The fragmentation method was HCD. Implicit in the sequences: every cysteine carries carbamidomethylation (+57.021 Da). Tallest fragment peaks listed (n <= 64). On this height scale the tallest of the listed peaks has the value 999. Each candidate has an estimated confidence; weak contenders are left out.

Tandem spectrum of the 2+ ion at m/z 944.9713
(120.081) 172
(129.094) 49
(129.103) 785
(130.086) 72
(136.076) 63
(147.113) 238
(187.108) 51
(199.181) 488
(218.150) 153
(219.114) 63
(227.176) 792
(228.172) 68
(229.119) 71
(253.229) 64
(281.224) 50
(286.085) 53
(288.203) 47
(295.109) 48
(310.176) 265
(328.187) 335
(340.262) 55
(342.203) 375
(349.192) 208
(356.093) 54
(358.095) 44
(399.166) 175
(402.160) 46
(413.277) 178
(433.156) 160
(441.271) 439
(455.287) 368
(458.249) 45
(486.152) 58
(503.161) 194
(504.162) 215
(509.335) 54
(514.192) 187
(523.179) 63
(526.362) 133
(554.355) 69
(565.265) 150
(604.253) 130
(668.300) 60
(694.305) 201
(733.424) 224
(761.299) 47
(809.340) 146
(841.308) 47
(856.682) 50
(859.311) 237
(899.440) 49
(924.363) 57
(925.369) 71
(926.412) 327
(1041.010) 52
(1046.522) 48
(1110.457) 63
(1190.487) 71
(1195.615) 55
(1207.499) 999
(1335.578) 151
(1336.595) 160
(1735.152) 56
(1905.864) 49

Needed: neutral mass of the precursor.
Multiplying (m/z − 1.00728) by 2 gives a neutral mass of 1887.928 Da.

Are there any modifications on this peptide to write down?
Negative.

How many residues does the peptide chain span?
16 amino acid residues.

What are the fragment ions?
147.11  y(1) +K
218.15  y(2) +A
349.19  y(3) +M
565.27  y(5) +TD
694.31  y(6) +E
809.34  y(7) +D
924.36  y(8) +D
1207.50  y(10) +PW
604.25  y(10)++
1335.58  y(11) +K
668.30  y(11)++
227.18  b(2) +IL
340.26  b(3) +L
455.29  b(4) +D
554.36  b(5) +V
129.10  y(1)-H2O
130.09  y(1)-NH3
199.18  a(2)
526.36  a(5)
228.17  int VK
229.12  int LD
328.19  int LDV
342.20  int LLD
399.17  int PWD
441.27  int LLDV
514.19  int PWDD

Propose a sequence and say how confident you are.
ILLDVKPWDDETDMAK [very high]

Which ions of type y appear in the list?
y1, y2, y3, y5, y6, y7, y8, y10 and y11.

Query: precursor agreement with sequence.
-0.4 ppm, based on a calculated m/z of 944.9717.